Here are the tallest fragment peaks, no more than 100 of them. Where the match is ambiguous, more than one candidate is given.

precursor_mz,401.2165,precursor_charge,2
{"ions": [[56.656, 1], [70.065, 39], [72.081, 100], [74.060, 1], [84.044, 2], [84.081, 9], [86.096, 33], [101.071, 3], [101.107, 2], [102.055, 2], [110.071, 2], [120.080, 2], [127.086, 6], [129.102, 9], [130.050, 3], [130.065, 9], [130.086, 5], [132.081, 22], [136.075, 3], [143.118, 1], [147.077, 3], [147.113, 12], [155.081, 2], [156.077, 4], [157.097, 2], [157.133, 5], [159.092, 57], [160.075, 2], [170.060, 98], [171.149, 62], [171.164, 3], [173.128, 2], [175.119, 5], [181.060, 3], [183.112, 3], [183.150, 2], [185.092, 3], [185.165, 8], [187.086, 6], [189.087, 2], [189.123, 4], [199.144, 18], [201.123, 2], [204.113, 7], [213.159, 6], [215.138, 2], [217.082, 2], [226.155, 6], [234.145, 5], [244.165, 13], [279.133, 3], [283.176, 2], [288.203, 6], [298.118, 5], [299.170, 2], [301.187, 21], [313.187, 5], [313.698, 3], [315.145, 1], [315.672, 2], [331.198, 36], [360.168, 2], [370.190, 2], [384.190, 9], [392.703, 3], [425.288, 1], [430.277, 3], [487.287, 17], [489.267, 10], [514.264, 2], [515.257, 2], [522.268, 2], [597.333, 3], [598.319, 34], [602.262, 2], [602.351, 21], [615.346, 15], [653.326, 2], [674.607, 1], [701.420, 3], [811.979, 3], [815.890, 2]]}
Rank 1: WQSVGPK (secure, 99%)
Mods: none
Precursor error: +0.4 ppm
Share of listed intensity explained: 43%
Backbone bonds with an ion: 5 of 6
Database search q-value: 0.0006
Observed mass: 800.418 Da
Peak identities:
70.065 imm(P)
72.081 imm(V)
84.044 imm(Q-NH3)
84.081 imm(K-NH3)
101.071 imm(Q)
101.107 imm(K)
129.102 y1-H2O
130.086 y1-NH3
147.113 y1
159.092 imm(W)
226.155 y2-H2O
244.165 y2
283.176 y3-H2O
298.118 b2-NH3
299.170 y6-H2O++
301.187 y3
315.145 b2
392.703 p-NH3++
487.287 y5
597.333 y6-H2O
598.319 y6-NH3
615.346 y6

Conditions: Experimental condition: organism: Arabidopsis thaliana; strain: Columbia; material: leaf apoplastic fluid; genotype: wild type; extract: Lys-C/trypsin digest. Protease for the digest: trypsin. Instrument = Q Exactive; fragmentation = HCD.